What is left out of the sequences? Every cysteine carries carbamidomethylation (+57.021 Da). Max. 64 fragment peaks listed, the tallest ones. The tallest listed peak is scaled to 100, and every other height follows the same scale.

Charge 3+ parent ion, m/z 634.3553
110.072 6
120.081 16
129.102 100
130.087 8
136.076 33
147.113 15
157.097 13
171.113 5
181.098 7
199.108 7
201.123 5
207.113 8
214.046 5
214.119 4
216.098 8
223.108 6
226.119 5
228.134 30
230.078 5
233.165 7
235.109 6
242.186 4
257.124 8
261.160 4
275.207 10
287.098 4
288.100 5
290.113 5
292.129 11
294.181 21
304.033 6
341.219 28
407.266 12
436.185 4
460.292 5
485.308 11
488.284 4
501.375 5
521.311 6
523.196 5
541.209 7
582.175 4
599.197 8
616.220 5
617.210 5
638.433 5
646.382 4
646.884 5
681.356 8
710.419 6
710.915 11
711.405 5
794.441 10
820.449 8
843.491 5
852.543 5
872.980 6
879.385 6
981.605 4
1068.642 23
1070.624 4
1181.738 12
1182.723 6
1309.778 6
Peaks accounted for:
* 110.072 = H immonium
* 129.102 = a2
* 130.087 = y1-NH3
* 136.076 = Y immonium
* 147.113 = y1
* 157.097 = b2
* 201.123 = IS internal
* 214.119 = b3
* 242.186 = IK internal
* 257.124 = QQ internal
* 275.207 = y2
* 292.129 = YQ internal
* 501.375 = y4
* 638.433 = y5
* 646.382 = y11-H2O²⁺
* 646.884 = y11-NH3²⁺
* 710.419 = y12-H2O²⁺
* 710.915 = y12-NH3²⁺
* 872.980 = y15²⁺
* 981.605 = y8
* 1068.642 = y9
* 1181.738 = y10
* 1309.778 = y11
Likeliest peptide: GVGSYQQISETLHLIKK
Match probability: 99%
Also possible: none
Modifications: none
Elemental formula: C85H141N23O26
Explained intensity: 48%
Bond coverage: 10 of 16
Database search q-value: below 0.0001
Taxon: Helicobacter cinaedi
Neutral mass: 1900.044 Da
Order not fixed by the main ion series: G1-V2, S4-Q6, E10-L12

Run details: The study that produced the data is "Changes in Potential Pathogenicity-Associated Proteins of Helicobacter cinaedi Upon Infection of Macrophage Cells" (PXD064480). Sample: Helicobacter cinaedi CCUG 18818 = ATCC BAA-847. Experimental condition: strain: ATCC BAA-847. enzyme=trypsin. The data come from Q Exactive HF.